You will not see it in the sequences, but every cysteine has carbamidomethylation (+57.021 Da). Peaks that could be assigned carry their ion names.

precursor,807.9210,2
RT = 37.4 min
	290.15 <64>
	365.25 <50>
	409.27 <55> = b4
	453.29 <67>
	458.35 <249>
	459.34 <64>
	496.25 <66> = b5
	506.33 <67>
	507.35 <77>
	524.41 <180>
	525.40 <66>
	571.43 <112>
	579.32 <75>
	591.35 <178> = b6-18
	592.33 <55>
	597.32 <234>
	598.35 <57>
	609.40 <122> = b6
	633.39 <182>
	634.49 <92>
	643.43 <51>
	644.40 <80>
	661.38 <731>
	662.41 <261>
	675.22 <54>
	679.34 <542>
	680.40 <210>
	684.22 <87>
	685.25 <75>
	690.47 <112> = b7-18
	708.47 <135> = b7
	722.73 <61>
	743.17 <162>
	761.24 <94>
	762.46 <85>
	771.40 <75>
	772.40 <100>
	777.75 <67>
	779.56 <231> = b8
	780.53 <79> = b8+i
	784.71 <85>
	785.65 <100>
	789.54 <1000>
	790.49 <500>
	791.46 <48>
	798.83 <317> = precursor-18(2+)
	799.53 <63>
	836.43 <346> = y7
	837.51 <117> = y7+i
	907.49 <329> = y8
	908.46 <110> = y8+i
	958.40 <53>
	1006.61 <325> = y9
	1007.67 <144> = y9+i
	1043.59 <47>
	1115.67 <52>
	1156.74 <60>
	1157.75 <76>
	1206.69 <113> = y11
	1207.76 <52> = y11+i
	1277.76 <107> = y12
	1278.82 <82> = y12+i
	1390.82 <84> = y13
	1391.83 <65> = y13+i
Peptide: HSIASIVAPEGFCVK (0.99)
Mods: only the fixed ones; Formula: C72H115N19O21S; Calculated monoisotopic mass: 1613.8236 Da; Mass error: +2.4 ppm; Matched intensity: 33%; Bonds covered: 7 of 14; Neutral mass: 1613.827 Da; Stretches of unproven order: H1-S2, P9-K15

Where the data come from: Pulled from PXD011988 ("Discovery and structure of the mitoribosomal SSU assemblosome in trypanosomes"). Source organism: Trypanosoma brucei brucei TREU927. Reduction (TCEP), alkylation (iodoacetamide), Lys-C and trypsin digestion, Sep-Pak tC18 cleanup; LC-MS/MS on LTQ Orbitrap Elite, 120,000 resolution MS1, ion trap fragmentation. Sample details: strain: TREU927; material: affinity-purified mitoribosomal small subunit assembly intermediate. Digestion was done with trypsin. Mass spectrometer: LTQ Orbitrap Elite. Fragment m/z values are accurate only to about 0.5.